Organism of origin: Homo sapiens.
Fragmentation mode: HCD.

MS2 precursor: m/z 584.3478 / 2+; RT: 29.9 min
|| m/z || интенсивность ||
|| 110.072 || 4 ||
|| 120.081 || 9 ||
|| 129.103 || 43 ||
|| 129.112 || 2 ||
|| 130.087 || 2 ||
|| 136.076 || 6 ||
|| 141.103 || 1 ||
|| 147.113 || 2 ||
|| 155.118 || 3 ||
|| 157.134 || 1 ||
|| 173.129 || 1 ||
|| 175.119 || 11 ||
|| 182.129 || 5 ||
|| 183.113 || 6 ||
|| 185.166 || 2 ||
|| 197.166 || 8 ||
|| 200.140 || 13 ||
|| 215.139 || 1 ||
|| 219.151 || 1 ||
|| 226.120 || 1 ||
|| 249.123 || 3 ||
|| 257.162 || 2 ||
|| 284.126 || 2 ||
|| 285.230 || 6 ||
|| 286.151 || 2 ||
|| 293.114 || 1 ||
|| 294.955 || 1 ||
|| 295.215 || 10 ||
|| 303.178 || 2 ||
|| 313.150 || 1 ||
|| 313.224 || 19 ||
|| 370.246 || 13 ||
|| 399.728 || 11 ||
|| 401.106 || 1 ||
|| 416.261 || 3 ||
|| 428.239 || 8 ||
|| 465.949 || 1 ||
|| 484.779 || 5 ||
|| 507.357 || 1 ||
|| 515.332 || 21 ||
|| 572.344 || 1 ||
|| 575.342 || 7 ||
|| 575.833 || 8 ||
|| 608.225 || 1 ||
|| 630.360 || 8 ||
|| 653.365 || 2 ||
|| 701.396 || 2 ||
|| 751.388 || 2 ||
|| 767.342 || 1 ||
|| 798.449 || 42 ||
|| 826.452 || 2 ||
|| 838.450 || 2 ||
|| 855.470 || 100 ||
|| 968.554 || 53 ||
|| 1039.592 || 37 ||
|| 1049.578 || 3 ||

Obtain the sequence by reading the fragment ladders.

Precursor: m/z 584.3478; charge: 2+; neutral mass: 1166.681 Da.

With water plus a proton (19.018) as the starting point, the y ladder from the C-terminus reads:
y1 175.119: +156.101 = R
y2 303.178: +128.059 = Q
y3 416.261: +113.083 = L/I
y4 515.332: +99.071 = V
y5 630.360: +115.028 = D
y6 701.396: +71.036 = A
y7 798.449: +97.053 = P
y8 855.470: +57.021 = G
y9 968.554: +113.084 = L/I
y10 1039.592: +71.038 = A
Last y -> MH+ (whole peptide): 128.10 = K

The b-ion series, read from the N-terminus, with a start of 1.007 (one proton):
b2 200.140: +199.133 = a gap that could be A + K
b3 313.224: +113.084 = L/I
b4 370.246: +57.022 = G
b? 653.365: +283.119 = a gap that could be P + W

Result: KAIGPADVIQR, 1166.677 Da (calculated). Caveat: nothing in these steps tells L from I.

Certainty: confident
Interpreted peaks: 129.112: immonium R | 175.119: y1 | 182.129: b2-H2O | 183.113: b2-NH3 | 200.140: b2 | 226.120: internal GPA | 284.126: internal PAD | 285.230: a3 | 286.151: y2-NH3 | 295.215: b3-H2O | 303.178: y2 | 313.224: b3 | 370.246: b4 | 399.728: y7++ | 416.261: y3 | 428.239: y8++ | 484.779: y9++ | 515.332: y4 | 575.342: precursor-H2O++ | 575.833: precursor-NH3++ | 630.360: y5 | 653.365: b7 | 701.396: y6 | 798.449: y7 | 838.450: y8-NH3 | 855.470: y8 | 968.554: y9 | 1039.592: y10